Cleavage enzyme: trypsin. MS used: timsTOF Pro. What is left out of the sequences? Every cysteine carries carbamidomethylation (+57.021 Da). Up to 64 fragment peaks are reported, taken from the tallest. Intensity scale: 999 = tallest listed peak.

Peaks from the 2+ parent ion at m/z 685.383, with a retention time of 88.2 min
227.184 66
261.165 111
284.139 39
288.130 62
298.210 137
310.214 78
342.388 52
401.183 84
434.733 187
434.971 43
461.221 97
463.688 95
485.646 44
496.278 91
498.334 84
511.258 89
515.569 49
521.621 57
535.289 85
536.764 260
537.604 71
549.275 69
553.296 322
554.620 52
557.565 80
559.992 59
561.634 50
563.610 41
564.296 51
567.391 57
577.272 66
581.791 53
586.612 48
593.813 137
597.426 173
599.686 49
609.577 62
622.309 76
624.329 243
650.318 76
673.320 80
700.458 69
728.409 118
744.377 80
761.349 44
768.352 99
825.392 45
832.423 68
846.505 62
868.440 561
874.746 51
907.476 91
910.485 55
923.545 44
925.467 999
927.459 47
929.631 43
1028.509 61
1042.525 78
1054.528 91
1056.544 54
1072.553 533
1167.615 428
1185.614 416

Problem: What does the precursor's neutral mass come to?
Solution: 1368.751 Da, from (m/z − 1.00728) × 2.

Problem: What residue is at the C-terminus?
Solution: K (lysine).

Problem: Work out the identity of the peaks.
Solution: y4 at 496.278 | y5 at 553.296 | y6 at 624.329 | y8 at 868.440 | y8^2 at 434.733 | y9 at 925.467 | y10 at 1072.553 | y10^2 at 536.764 | y11 at 1185.614 | b3 at 298.210 | y5-H2O at 535.289 | y9-H2O at 907.476 | y10-H2O at 1054.528 | y11-H2O at 1167.615 | b7-H2O at 728.409

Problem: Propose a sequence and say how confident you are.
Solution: ALLFGPFAGFTTK (prob. 0.99)

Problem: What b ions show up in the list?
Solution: b3.

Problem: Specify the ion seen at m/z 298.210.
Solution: You are looking at b3 at m/z 298.210, which corresponds to the first 3 residues (ALL), charge 1+.

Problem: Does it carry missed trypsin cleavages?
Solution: Count: 0.